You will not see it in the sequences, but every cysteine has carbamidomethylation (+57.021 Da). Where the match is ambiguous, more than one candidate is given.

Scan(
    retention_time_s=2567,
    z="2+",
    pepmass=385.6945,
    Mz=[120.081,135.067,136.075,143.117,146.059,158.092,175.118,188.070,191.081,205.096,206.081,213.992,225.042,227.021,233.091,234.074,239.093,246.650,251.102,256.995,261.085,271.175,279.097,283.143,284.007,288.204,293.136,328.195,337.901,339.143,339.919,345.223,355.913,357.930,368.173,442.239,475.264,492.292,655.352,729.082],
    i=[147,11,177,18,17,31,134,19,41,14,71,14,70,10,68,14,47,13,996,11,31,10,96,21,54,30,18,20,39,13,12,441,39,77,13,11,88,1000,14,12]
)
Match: DYFGIR
Probability correct: 0.90
Next best: DYFGLR [0.05]
The I/L forms fit the peaks equally well.
Calculated monoisotopic mass: 769.3759 Da
Error: -1.9 ppm
Explained intensity: 82%
Backbone bonds with an ion: 5 of 5
Precursor neutral mass: 769.374 Da
Labelled peaks (first sequence): immonium F = 120.081, immonium Y = 136.075, y(1)-NH3 = 158.092, y(1) = 175.118, int(FG) = 205.096, y(4)²⁺ = 246.650, a(2) = 251.102, b(2)-H2O = 261.085, y(2)-NH3 = 271.175, b(2) = 279.097, y(2) = 288.204, y(3)-NH3 = 328.195, y(3) = 345.223, y(4)-NH3 = 475.264, y(4) = 492.292, y(5) = 655.352

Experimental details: The sample derives from Homo sapiens. Proteins were subjected to digestion with trypsin. Spectra were acquired by HCD fragmentation.